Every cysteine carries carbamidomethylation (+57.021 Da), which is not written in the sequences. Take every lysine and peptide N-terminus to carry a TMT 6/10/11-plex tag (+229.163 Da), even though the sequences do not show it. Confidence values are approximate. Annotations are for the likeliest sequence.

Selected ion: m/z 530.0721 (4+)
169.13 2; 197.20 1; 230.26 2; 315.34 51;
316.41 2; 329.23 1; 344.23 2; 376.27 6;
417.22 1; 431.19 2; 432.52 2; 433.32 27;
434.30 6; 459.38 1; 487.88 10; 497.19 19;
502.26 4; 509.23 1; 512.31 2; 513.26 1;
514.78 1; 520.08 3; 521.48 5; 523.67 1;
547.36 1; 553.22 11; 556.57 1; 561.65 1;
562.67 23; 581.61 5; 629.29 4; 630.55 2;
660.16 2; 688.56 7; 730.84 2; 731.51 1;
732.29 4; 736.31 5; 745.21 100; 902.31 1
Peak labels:
376.27 → y1
433.32 → y2
629.29 → y4
315.34 → y4 2+
730.84 → y12 2+
553.22 → b8 2+
660.16 → b10 2+
688.56 → b11 2+
745.21 → b12 2+
497.19 → b12 3+
562.67 → b14 3+
434.30 → y2 isotope
Plausible peptides:
1. FALPTAHHTLGLPVGK - 0.99
Modified residues: only the fixed ones
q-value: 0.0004
Protein match: NADH-cytochrome b5 reductase 1 (CYB5R1, Q9UHQ9)
Protein positions: 66-81
Organism: Homo sapiens
Observed mass: 2116.259 Da
Residues the ladder does not order: F1-P4, T5-H8, T9-L10, P13-V14

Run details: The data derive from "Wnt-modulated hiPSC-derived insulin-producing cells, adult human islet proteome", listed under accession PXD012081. The sample originates from Homo sapiens. The sample: run type: fraction series; material: hiPSC-derived pancreatic endocrine cells and adult pancreatic islets (mixed in TMT pool); extract: basic pH reversed-phase peptide fraction. Proteins were subjected to digestion with trypsin. MS instrument: Orbitrap Fusion | fragmentation: CID. MS2 resolution: low (0.5 m/z tolerance).